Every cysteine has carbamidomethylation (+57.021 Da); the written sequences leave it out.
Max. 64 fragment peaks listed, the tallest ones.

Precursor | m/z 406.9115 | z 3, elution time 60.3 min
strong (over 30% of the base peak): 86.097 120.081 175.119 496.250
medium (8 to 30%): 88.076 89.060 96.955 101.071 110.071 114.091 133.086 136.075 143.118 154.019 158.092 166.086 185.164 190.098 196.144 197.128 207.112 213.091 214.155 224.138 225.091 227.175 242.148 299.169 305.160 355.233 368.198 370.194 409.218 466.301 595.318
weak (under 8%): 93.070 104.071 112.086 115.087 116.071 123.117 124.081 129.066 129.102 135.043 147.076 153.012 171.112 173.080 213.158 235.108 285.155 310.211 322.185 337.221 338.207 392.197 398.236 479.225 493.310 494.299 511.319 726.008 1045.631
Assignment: QLLVGLVSSFR
Probability correct: 99%
Modifications: none
Molecular formula: C56H95N15O15
Mass error: -0.4 ppm
Matched intensity: 64%
Backbone bonds with an ion: 8 of 10
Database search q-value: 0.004
Measured neutral mass: 1217.713 Da
Order taken from the database: Q1-L2, V4-G5
Peaks accounted for: {"imm L/I": 86.097, "a1": 101.071, "imm R-NH3": 112.086, "imm F": 120.081, "internal GL-CO": 143.118, "y1-NH3": 158.092, "internal GL": 171.112, "y1": 175.119, "internal LV-CO": 185.164, "internal SF-CO": 207.112, "internal LV": 213.158, "a2": 214.155, "b2-H2O": 224.138, "internal LL": 227.175, "internal SF": 235.108, "b2": 242.148, "y2-NH3": 305.160, "y2": 322.185, "b3-H2O": 337.221, "b3-NH3": 338.207, "b3": 355.233, "y3": 409.218, "y4-NH3": 479.225, "b5-H2O": 493.310, "b5-NH3": 494.299, "y4": 496.250, "b5": 511.319, "y5": 595.318}

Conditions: The digesting enzyme was trypsin. The technique used to fragment the peptides was HCD.